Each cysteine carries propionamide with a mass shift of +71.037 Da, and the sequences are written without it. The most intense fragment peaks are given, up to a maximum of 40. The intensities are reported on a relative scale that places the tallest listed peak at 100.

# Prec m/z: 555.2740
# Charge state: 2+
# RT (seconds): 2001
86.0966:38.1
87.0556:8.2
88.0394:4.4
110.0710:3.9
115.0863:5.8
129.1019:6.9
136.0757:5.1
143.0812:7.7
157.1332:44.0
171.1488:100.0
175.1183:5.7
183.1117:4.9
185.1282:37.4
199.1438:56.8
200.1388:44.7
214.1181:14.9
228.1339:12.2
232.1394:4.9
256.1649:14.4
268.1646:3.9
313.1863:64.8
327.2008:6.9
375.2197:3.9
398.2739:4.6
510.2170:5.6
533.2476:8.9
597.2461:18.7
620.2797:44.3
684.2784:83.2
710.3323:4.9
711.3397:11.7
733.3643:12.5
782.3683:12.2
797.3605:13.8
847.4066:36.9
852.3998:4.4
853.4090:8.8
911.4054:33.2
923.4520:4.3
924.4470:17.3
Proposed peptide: VVNISSMM[Oxidation]GR [55%] or VVNISSM[Oxidation]MGR [45%]
Localization is not certain.
Protein: D-beta-hydroxybutyrate dehydrogenase, mitochondrial (BDH1, Q02337) | Residues: 190-199
Assigned peaks (first sequence):
- 175.1183: y1+
- 232.1394: y2+
- 510.2170: y4+
- 597.2461: y5+
- 684.2784: y6+
- 797.3605: y7+
- 911.4054: y8+
- 199.1438: b2+
- 313.1863: b3+
- 533.2476: y5-CH4SO+
- 620.2797: y6-CH4SO+
- 733.3643: y7-CH4SO+
- 847.4066: y8-CH4SO+
- 171.1488: a2+
- 200.1388: int(NI-CO)
- 214.1181: int(VN)
- 228.1339: int(NI)
- 86.0966: L/I immonium
- 87.0556: N immonium
Likely co-fragmented peptide: ALAAAGYDVEK (2+), giving b2+ 185.1282, b3+ 256.1649, b4+ 327.2008, y3+ 375.2197, y6+ 710.3323

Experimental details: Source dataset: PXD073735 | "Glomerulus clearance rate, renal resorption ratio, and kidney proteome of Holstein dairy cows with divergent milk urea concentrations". Origin (species): Bos taurus. The sample: strain: German Holstein; material: kidney cortex and medulla; medium: total mixed ration, 15% crude protein. The proteins underwent trypsin digestion. Analysis was carried out on Q Exactive HF.